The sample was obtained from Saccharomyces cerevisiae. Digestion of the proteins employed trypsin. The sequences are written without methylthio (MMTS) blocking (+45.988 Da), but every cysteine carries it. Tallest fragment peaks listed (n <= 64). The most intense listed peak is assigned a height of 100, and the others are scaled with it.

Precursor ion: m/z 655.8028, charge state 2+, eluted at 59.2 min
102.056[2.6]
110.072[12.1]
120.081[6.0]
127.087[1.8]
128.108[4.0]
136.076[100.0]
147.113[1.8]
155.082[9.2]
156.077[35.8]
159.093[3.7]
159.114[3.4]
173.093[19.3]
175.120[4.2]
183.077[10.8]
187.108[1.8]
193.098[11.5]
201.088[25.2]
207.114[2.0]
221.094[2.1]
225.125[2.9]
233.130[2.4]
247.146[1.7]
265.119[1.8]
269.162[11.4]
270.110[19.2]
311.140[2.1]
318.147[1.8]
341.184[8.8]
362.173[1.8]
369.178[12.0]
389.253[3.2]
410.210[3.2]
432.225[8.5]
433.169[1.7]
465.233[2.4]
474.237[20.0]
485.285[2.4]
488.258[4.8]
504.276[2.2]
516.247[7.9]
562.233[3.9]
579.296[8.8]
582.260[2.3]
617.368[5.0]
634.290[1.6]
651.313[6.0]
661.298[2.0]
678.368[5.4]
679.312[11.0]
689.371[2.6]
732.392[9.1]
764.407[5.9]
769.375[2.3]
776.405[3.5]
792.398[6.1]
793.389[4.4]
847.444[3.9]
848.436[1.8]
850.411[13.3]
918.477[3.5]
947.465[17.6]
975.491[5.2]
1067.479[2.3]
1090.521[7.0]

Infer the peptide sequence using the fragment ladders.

The neutral mass calculated from the precursor m/z 655.8028 and charge 2+ is 1309.591 Da.

The y series is read from the C-terminus and starts from water plus a proton (19.018):
y1 175.120: +156.102 = R
y3 389.253: +214.133 = possibly L/I + T (order not shown)
y4 504.276: +115.023 = D
y5 617.368: +113.092 = L/I
y6 732.392: +115.024 = D
y7 918.477: +186.085 = W
y8 975.491: +57.014 = G
y9 1090.521: +115.030 = D
From the final y ion to the whole peptide (MH+): 220.08 = possibly G + Y (order not shown)

Together the steps give <gap 220.08>DGWDLD<gap 214.133>R, with each open stretch written as its mass. Leu and Ile weigh the same, so both are written L.

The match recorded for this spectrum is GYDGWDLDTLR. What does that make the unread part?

GY weighs 220.085, for the gap of 220.08.
TL weighs 214.132, for the gap of 214.133.
Total: 1309.594 Da calculated, 1309.591 Da from the precursor.

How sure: confident, 99%
Peak annotations:
- 136.08: imm(Y)
- 159.09: imm(W)
- 175.12: y1
- 193.10: a2
- 221.09: b2
- 389.25: y3
- 488.26: y8^2+
- 504.28: y4
- 617.37: y5
- 732.39: y6
- 918.48: y7
- 975.49: y8
- 1090.52: y9